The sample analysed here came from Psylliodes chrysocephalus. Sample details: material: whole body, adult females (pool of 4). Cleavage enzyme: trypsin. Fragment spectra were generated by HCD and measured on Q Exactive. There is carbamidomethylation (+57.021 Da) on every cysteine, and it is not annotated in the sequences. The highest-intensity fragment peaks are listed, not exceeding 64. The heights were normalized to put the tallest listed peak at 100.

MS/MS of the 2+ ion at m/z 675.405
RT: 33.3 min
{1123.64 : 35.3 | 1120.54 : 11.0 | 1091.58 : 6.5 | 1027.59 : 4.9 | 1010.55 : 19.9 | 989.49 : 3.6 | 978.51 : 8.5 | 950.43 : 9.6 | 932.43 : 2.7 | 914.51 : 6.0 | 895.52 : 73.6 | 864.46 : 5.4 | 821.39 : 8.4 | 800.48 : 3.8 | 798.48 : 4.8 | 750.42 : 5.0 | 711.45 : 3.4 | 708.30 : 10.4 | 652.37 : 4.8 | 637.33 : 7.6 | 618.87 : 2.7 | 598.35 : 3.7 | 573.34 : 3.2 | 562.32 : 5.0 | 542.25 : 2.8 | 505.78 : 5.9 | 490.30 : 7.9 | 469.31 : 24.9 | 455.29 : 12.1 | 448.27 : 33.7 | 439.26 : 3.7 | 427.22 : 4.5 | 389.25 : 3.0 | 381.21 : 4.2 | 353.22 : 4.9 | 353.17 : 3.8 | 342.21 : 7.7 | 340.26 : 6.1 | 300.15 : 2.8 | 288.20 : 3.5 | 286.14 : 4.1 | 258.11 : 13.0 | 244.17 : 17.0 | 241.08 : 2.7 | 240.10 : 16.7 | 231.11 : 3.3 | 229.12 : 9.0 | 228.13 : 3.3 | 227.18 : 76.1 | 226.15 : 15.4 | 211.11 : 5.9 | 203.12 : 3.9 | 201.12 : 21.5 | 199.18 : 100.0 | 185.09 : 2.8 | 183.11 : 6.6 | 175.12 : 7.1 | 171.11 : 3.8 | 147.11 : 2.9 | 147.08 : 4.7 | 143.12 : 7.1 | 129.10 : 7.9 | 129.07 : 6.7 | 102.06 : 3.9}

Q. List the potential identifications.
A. IILDPSLEPKPK
Est. probability: 0.99

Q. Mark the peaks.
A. 199.18 a2, 227.18 b2, 895.52 y8, 1123.64 y10, 448.27 y8²⁺, 469.31 y4, 201.12 SL internal, 1010.55 y9, 244.17 y2, 226.15 y2-H2O, 455.29 b4, 229.12 LD internal, 129.10 y1-H2O, 342.21 ILD internal, 183.11 SL-H2O internal, 340.26 b3, 505.78 y9²⁺, 562.32 y10²⁺, 798.48 y7, 652.37 PSLEPK internal, 427.22 PSLE internal, 102.06 immonium E, 598.35 y5, 439.26 y8-H2O²⁺, 711.45 y6, 147.11 y1, 185.09 PS internal, 618.87 y11²⁺

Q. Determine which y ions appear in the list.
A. y1, y2, y4, y5, y6, y7, y8, y9, y10 and y11.